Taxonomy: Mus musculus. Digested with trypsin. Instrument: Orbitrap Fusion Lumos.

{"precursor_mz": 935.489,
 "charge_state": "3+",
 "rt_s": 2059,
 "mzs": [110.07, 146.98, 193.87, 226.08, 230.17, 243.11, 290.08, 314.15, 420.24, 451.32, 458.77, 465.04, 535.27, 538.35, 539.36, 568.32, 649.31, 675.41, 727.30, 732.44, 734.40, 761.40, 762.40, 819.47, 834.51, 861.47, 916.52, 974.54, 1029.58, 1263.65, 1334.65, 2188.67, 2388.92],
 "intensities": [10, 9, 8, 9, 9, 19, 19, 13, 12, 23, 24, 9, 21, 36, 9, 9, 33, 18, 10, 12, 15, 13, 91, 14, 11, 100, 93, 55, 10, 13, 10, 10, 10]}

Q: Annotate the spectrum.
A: {"451.32": "y(1)", "538.35": "y(2)", "675.41": "y(3)", "732.44": "y(4)", "819.47": "y(5)", "916.52": "y(6)", "458.77": "y(6)^2+", "420.24": "b(1)", "535.27": "b(2)", "649.31": "b(4)", "762.40": "b(5)", "861.47": "b(6)", "974.54": "b(7)", "1263.65": "b(9)", "1334.65": "b(10)", "734.40": "a(5)", "243.11": "int. QN", "290.08": "int. C[Carbamidomethyl]E", "314.15": "int. AQN", "110.07": "immonium H"}

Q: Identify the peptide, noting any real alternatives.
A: [TMTpro]-DDGGIVIC[Carbamidomethyl]EAQNQALPSGHSK[TMTpro]
Certainty: very strong, 99%

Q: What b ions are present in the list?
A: b1, b2, b4, b5, b6, b7, b9 and b10.

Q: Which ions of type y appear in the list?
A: y1, y2, y3, y4, y5 and y6.

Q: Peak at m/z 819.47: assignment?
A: The identity of the m/z 819.47 peak is y(5): the last 5 residues (SGHSK), charge 1+.

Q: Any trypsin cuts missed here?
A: It has none.